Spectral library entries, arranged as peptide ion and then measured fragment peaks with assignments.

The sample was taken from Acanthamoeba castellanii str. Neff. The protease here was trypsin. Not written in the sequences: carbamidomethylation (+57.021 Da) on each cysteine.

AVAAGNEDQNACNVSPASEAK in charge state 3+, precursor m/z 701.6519
115.087	2	int. AA-28
129.103	6	y1-18
133.043	14	C(cam) immonium
141.103	4	int. PA-28
143.082	2	int. AA
143.118	54	a2
147.112	2	y1
169.097	2	int. PA
171.113	38	b2
186.088	2	int. NA
186.124	3	?
197.130	2	?
200.104	3	int. AAG
217.083	2	int. SE
218.150	13	y2
226.083	2	?
238.119	7	int. SPA-18
242.150	27	b3
243.110	2	int. QN
247.615	2	?
256.130	7	int. SPA
275.081	9	int. CN
285.192	4	a4
288.121	4	int. ASE
292.792	2	?
297.119	4	?
301.661	4	y6^2
313.188	3	b4
314.146	5	int. QNA
325.150	2	?
329.181	2	y3-18
347.193	4	y3
357.180	2	?
367.165	3	?
385.173	8	int. PASE
399.121	3	?
416.157	2	?
434.224	16	y4
443.188	4	?
448.398	3	?
452.139	2	?
454.192	7	?
456.206	4	int. PASEA
467.226	3	b6-17
472.203	3	?
487.176	3	int. NEDQ
505.263	5	y5
540.209	3	?
541.198	5	?
543.242	2	?
558.217	3	?
584.310	4	y6-18
602.314	73	y6
625.859	2	?
689.346	100	y7
691.352	1	?
703.443	6	?
712.258	4	?
728.324	4	b8
776.004	3	?
788.418	20	y8
789.410	5	?
800.309	5	?
809.993	3	?
871.362	10	?
902.456	22	y9
1062.487	12	y10
ID confidence: 99%

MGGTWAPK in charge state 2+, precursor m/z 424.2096
101.070	4	?
101.108	3	K immonium
102.056	12	?
102.092	4	?
104.053	74	M immonium
110.071	22	?
116.053	3	?
120.066	7	?
120.081	9	?
123.117	3	?
129.102	37	y1-18
130.086	22	y1-17
133.043	3	?
136.076	8	?
141.066	3	?
147.113	34	y1
155.082	2	?
157.134	10	?
158.093	2	?
159.078	4	?
159.091	28	W immonium
161.074	4	a2
169.097	2	int. AP
171.077	2	?
173.129	5	?
175.119	8	?
185.128	3	?
189.069	11	b2
189.086	4	?
197.129	35	?
201.123	3	?
202.108	4	?
204.960	2	?
209.164	4	?
215.139	16	?
216.098	4	int. GGT
217.082	3	?
225.124	4	?
226.154	19	y2-18
227.176	4	?
230.060	2	?
230.151	3	?
243.134	2	?
244.095	3	?
244.165	100	y2
245.077	2	?
248.161	13	?
257.124	4	?
258.147	3	?
260.140	3	?
260.197	5	?
269.124	2	?
273.135	2	?
287.136	3	?
288.202	4	?
301.131	8	?
302.196	4	?
306.155	12	?
315.199	18	y3
327.149	3	?
347.192	4	?
356.173	4	?
361.246	4	?
374.184	8	?
375.767	3	?
379.240	3	?
384.167	5	?
384.774	4	?
394.251	3	?
406.195	15	?
410.182	3	?
427.211	9	?
428.201	3	?
429.188	3	?
441.197	3	?
445.220	5	?
455.206	21	?
458.163	3	?
473.217	4	?
476.275	8	?
501.280	5	y4
518.300	5	?
585.375	3	?
587.302	6	?
605.316	5	?
631.378	5	?
659.348	5	y6
698.366	3	y7-18
716.371	65	y7
718.387	4	?
774.911	3	?
859.366	6	?
ID confidence: 99%

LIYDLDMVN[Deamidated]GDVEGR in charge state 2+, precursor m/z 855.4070
112.389	3	?
136.076	35	Y immonium
170.725	3	?
199.181	77	a2
201.123	5	?
227.175	34	b2
232.141	25	y2
251.103	7	int. YD-28
279.097	21	int. YD
288.083	3	int. N[Deamidated]GD
342.204	4	?
344.146	7	int. DLD
360.162	4	?
361.184	3	y3
392.180	19	int. IYD
460.250	37	y4
472.999	4	?
505.264	7	b4
507.211	17	int. YDLD
575.274	6	y5
613.598	4	?
632.297	70	y6
746.340	6	?
747.325	100	y7
846.391	42	y8
858.195	4	?
977.434	33	y9
1092.458	33	y10
1205.542	9	y11
1320.580	10	y12
1445.376	6	?
1483.609	7	?
1684.573	8	?
ID confidence: 99%

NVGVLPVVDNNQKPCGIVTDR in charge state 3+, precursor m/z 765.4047
110.072	1	?
120.081	1	?
129.102	3	int. VG-28
134.993	2	?
136.076	1	?
141.102	2	?
147.113	1	?
157.097	1	int. VG
169.097	3	?
169.134	2	int. PV-28
175.119	7	y1
178.053	4	?
186.124	19	a2
197.129	3	int. PV
210.025	25	?
212.021	2	?
214.119	16	b2
219.149	1	?
228.134	1	?
229.119	1	?
241.998	2	?
256.166	1	int. VGV
270.181	1	int. GVL
271.140	12	b3
296.197	1	int. PVV
342.214	4	a4
353.180	1	b4-17
370.209	10	b4
391.195	2	y3
411.222	2	int. PVVD
438.270	2	?
455.297	1	a5
466.261	2	b5-17
483.294	3	b5
490.261	2	y4
604.635	2	?
604.980	2	?
622.289	1	?
632.284	1	?
758.863	2	y13^2
759.375	2	?
767.363	1	?
857.927	1	y15^2
878.429	1	?
880.431	1	?
895.471	3	?
896.453	1	?
917.450	26	y8
955.477	1	?
1005.499	2	?
1008.530	1	?
1032.521	2	y19-17^2
1041.046	1	y19^2
1045.548	2	y9
1046.533	1	?
1054.552	1	?
1055.575	2	?
1173.591	1	?
1287.620	2	?
1401.675	7	?
1516.696	2	?
1530.754	9	?
1615.757	1	?
1615.787	13	y14
1794.877	13	y16-17
1811.907	100	y16
1882.953	3	?
1906.943	3	?
1924.993	38	y17
2024.039	3	y18
2081.075	31	y19
ID confidence: 99%

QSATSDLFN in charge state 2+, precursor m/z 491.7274
101.070	2	a1
103.054	4	?
116.035	3	y1-17
120.081	100	F immonium
133.061	70	y1
136.076	2	?
145.097	3	int. AT-28
155.081	1	int. AT-18
159.077	1	int. SA
170.093	2	?
171.076	3	?
173.092	3	int. AT
198.087	5	b2-18
199.072	2	b2-17
201.124	2	int. DL-28
216.097	5	b2
224.103	2	?
229.119	2	int. DL
233.164	3	?
242.113	3	int. SAT-18
242.151	1	?
252.098	2	?
260.124	2	int. SAT
263.103	11	y2-17
269.124	4	b3-18
270.109	2	b3-17
276.135	2	?
280.129	9	y2
286.103	6	int. TSD-18
287.135	3	b3
304.114	7	int. TSD
316.149	3	int. SDL
343.161	3	?
352.160	3	?
353.144	6	?
357.141	2	?
370.172	2	b4-18
371.155	14	b4-17
375.150	3	int. ATSD
388.182	1	b4
417.200	1	int. TSDL
422.165	4	?
426.157	3	?
440.180	2	?
444.172	4	?
457.202	2	b5-18
462.184	2	?
463.324	7	?
536.208	1	?
537.195	5	?
554.222	5	?
555.207	4	?
557.257	2	?
572.229	25	b6-18
590.241	6	b6
667.296	1	?
685.314	6	b7-18
703.324	3	b7
ID confidence: 99%